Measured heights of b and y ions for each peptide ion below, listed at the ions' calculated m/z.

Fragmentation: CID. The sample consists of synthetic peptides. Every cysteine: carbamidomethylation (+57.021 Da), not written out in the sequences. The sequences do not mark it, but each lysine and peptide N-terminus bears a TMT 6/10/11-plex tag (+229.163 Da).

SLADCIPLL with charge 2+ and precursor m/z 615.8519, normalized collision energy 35
245.186	20 <y2+>
317.202	10 <b1+>
342.239	659 <y3+>
430.286	20 <b2+>
455.323	20 <y4+>
501.323	40 <b3+>
776.381	30 <b5+>
889.465	999 <b6+>
1099.602	20 <b8+>

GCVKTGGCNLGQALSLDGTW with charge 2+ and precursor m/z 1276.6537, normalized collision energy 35
546.291	10 <b3+>
753.402	60 <b10++>
781.913	30 <b11++>
791.393	10 <y7+>
845.942	250 <b12++>
881.461	300 <b13++>
903.549	60 <b4+>
938.003	320 <b14++>
981.519	180 <b15++>
1004.596	40 <b5+>
1038.061	40 <b16++>
1061.618	20 <b6+>
1095.574	999 <b17++>
1118.639	20 <b7+>
1124.085	90 <b18++>
1160.595	70 <y11+>
1174.609	180 <b19++>
1392.713	50 <b9+>
1505.797	80 <b10+>
1562.818	40 <b11+>
1690.877	60 <b12+>
1761.914	40 <b13+>
1874.998	40 <b14+>

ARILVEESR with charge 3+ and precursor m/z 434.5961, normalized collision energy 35
175.119	30 <y1+>
229.158	80 <b2++>
262.151	559 <y2+>
285.700	10 <b3++>
342.242	30 <b4++>
391.194	100 <y3+>
423.240	20 <y7++>
456.297	280 <b6++>
457.308	10 <b2+>
520.236	999 <y4+>
564.335	140 <b8++>
619.305	90 <y5+>
732.389	20 <y6+>
845.473	20 <y7+>

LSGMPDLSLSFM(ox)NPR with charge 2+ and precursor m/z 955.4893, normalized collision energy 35
272.172	10 <y2+>
343.254	150 <b1+>
386.215	20 <y3+>
430.286	120 <b2+>
487.308	260 <b3+>
533.250	20 <y4+>
618.348	639 <b4+>
646.819	20 <y11++>
680.318	30 <y5+>
712.339	10 <y12++>
715.401	20 <b5+>
740.850	20 <y13++>
767.350	110 <y6+>
784.366	10 <y14++>
830.428	999 <b6+>
880.435	90 <y7+>
943.512	100 <b7+>
967.467	80 <y8+>
1030.544	100 <b8+>
1080.551	579 <y9+>
1143.628	130 <b9+>
1195.578	40 <y10+>
1230.660	80 <b10+>
1292.630	569 <y11+>
1377.729	50 <b11+>
1423.671	40 <y12+>
1480.692	80 <y13+>
1524.764	50 <b12+>
1567.724	230 <y14+>
1638.807	100 <b13+>
1735.860	20 <b14+>

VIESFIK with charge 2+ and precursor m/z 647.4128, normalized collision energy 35
329.239	629 <b1+>
376.276	739 <y1+>
442.323	310 <b2+>
489.360	470 <y2+>
571.365	699 <b3+>
636.428	330 <y3+>
658.397	240 <b4+>
723.460	779 <y4+>
805.466	420 <b5+>
852.503	559 <y5+>
918.550	460 <b6+>
965.587	999 <y6+>

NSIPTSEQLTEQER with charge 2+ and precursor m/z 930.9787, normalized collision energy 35
344.213	100 <b1+>
431.245	280 <b2+>
432.220	90 <y3+>
516.751	140 <y8++>
544.329	370 <b3+>
561.263	20 <y4+>
641.382	10 <b4+>
662.310	60 <y5+>
742.430	30 <b5+>
759.376	10 <y13++>
775.394	40 <y6+>
829.462	20 <b6+>
903.453	100 <y7+>
958.504	90 <b7+>
1032.496	30 <y8+>
1086.563	50 <b8+>
1119.528	50 <y9+>
1199.647	60 <b9+>
1220.575	30 <y10+>
1300.695	80 <b10+>
1317.628	999 <y11+>
1429.737	40 <b11+>
1430.712	90 <y12+>
1517.744	70 <y13+>
1557.796	10 <b12+>
1686.838	60 <b13+>

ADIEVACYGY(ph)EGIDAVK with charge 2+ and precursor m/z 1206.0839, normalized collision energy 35
376.276	400 <y1+>
416.234	450 <b2+>
475.344	110 <y2+>
529.318	230 <b3+>
546.381	999 <y3+>
630.807	110 <y9++>
658.361	749 <b4+>
661.408	190 <y4+>
757.429	679 <b5+>
774.492	60 <y5+>
792.354	20 <y11++>
827.873	20 <y12++>
828.466	519 <b6+>
831.514	360 <y6+>
877.407	70 <y13++>
960.556	170 <y7+>
988.497	360 <b7+>
998.470	20 <y15++>
1055.984	30 <y16++>
1151.560	549 <b8+>
1208.582	30 <b9+>
1260.607	400 <y9+>
1423.671	190 <y10+>
1451.612	180 <b10+>
1580.654	170 <b11+>
1583.701	100 <y11+>
1637.676	60 <b12+>
1654.739	470 <y12+>
1750.760	110 <b13+>
1753.807	220 <y13+>
1865.787	450 <b14+>
1882.850	20 <y14+>
1936.824	80 <b15+>
1995.934	120 <y15+>

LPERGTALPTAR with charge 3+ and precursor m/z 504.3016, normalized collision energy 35
175.119	230 <y1+>
222.632	40 <y4++>
246.156	30 <y2+>
279.174	10 <y5++>
343.254	380 <b1+>
347.204	30 <y3+>
363.229	450 <b4++>
365.216	20 <y7++>
391.740	70 <b5++>
440.307	30 <b2+>
442.264	70 <b6++>
444.257	699 <y4+>
471.778	999 <y9++>
477.782	130 <b7++>
534.324	699 <b8++>
536.299	90 <y10++>
557.341	190 <y5+>
569.350	450 <b3+>
582.851	80 <b9++>
584.825	849 <y11++>
628.378	190 <y6+>
633.374	609 <b10++>
668.893	899 <b11++>
725.451	30 <b4+>
729.425	70 <y7+>
786.447	350 <y8+>
883.520	10 <b6+>
954.557	20 <b7+>
1067.641	40 <b8+>

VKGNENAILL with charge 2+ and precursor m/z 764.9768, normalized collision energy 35
493.805	30 <b5++>
550.827	50 <b6++>
586.345	310 <b7++>
642.887	999 <b8++>
686.497	20 <b2+>
699.429	430 <b9++>
1171.684	10 <b7+>
1284.768	10 <b8+>

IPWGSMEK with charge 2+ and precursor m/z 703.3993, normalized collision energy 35
343.254	310 <b1+>
376.276	60 <y1+>
505.318	40 <y2+>
532.276	120 <y7++>
626.386	30 <b3+>
636.359	30 <y3+>
683.408	20 <b4+>
723.391	30 <y4+>
770.440	10 <b5+>
780.412	120 <y5+>
966.492	30 <y6+>
1030.523	30 <b7+>
1063.544	999 <y7+>

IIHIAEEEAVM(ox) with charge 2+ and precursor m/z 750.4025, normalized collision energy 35
265.122	20 <y2+>
336.159	10 <y3+>
453.784	20 <b6++>
456.338	10 <b2+>
518.305	50 <b7++>
582.827	200 <b8++>
593.397	20 <b3+>
594.244	10 <y5+>
618.345	999 <b9++>
667.880	340 <b10++>
706.481	40 <b4+>
777.518	30 <b5+>
906.561	30 <b6+>
907.408	20 <y8+>
1035.604	30 <b7+>
1164.646	50 <b8+>
1235.683	70 <b9+>
1334.752	20 <b10+>

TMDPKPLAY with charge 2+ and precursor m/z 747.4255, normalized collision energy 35
331.218	40 <b1+>
462.258	30 <b2+>
463.255	20 <y4+>
516.302	100 <b5++>
516.800	60 <y7++>
564.828	10 <b6++>
577.285	999 <b3+>
621.370	150 <b7++>
656.889	470 <b8++>
917.566	799 <y6+>
1031.596	40 <b5+>
1032.593	40 <y7+>
1163.633	20 <y8+>